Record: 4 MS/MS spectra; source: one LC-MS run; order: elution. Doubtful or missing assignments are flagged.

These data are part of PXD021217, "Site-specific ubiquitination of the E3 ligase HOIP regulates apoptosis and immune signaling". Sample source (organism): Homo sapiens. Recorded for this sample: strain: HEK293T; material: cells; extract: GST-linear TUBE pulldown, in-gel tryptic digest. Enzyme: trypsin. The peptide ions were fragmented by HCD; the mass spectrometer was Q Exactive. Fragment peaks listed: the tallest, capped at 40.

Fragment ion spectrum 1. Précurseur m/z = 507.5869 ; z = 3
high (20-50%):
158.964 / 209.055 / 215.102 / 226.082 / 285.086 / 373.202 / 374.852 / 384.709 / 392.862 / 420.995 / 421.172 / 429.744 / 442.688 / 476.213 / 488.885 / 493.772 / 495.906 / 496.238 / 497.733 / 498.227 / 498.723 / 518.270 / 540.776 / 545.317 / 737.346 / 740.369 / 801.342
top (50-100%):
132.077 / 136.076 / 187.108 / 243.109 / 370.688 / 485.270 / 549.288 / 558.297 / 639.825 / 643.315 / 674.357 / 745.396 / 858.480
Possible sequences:
- NQYEALVET[Formyl]NRR (confidence 0.35)
Fragment assignments: y10^2+ (639.825), y9-H2O^2+ (549.288), y9^2+ (558.297), immonium Y (136.076), b2 (243.109), y8^2+ (493.772), b2-NH3 (226.082), internal QYE (421.172)

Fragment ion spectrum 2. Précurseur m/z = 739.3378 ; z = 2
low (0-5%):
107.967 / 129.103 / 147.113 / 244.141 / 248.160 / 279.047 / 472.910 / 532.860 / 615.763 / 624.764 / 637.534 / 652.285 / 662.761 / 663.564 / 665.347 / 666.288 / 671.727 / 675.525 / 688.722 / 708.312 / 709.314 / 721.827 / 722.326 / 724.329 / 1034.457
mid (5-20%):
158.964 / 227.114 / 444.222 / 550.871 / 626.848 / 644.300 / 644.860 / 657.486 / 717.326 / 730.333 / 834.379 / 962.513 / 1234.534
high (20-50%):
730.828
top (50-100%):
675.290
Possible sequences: none found

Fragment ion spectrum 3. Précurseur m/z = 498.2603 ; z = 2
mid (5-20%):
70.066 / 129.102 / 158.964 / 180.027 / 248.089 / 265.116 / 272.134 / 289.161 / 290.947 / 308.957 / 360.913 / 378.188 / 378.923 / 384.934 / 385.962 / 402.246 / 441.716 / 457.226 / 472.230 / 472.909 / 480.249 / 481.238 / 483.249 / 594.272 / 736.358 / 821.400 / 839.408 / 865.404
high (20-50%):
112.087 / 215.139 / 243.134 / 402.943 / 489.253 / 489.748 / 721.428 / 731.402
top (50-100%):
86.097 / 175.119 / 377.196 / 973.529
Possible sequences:
- IEISELNR + a sodium ion in place of a proton (+21.982 Da) (site open) (confidence 0.90)
Fragment assignments: immonium L/I (86.097), y6^2+ (377.196), y1 (175.119), precursor-NH3^2+ (489.748), precursor-H2O^2+ (489.253), b2 (243.134), immonium R-NH3 (112.087), a2 (215.139), b7 (821.400), y2 (289.161), y3 (402.246), y2-NH3 (272.134), y6-NH3 (736.358), internal E[Cation:Na]L (265.116), y7^2+ (441.716), y7-NH3 (865.404), b5 (594.272)

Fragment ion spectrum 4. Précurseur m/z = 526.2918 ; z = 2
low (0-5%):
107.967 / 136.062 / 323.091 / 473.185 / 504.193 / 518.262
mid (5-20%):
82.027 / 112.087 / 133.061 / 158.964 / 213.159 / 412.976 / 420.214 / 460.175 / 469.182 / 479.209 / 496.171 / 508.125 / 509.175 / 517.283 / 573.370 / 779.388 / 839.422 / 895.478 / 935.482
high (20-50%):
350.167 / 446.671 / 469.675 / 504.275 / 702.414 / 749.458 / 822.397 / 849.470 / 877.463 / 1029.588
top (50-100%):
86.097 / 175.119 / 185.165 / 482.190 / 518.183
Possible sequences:
- VLDELTLAR with a sodium ion in place of a proton (+21.982 Da); the site is not settled (confidence 0.90)
Fragment assignments: y1 (175.119), immonium L/I (86.097), a2 (185.165), b3 (350.167), y6 (702.414), a8 (849.470), y7-NH3 (822.397), b8 (877.463), b2 (213.159), precursor-H2O^2+ (517.283), y7^2+ (420.214), immonium R-NH3 (112.087), y8-NH3 (935.482), b4 (479.209), y5 (573.370), y7 (839.422)